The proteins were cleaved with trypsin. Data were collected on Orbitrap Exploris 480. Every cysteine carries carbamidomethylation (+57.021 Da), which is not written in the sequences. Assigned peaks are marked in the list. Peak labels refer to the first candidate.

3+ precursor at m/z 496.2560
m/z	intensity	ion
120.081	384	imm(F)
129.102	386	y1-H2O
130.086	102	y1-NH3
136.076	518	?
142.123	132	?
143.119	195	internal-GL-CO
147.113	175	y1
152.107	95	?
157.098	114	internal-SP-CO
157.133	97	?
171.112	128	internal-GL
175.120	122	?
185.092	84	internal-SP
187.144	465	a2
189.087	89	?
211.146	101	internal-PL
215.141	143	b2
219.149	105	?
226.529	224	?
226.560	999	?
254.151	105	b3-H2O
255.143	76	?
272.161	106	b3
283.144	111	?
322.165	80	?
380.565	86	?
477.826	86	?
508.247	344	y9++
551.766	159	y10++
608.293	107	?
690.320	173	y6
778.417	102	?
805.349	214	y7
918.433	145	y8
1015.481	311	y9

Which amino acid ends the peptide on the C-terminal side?
The residue is lysine (K).

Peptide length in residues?
The peptide has 14 residues.

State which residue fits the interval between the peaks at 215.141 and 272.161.
The interval measures 57.020 and matches glycine (G), residue mass 57.021.

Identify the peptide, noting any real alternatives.
LTGLSPLDGHDFSK (confident, 99%)

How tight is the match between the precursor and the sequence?
Calc. m/z 496.2561, error -0.1 ppm.

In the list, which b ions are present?
b2 and b3.

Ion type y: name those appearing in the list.
y1, y6, y7, y8, y9 and y10.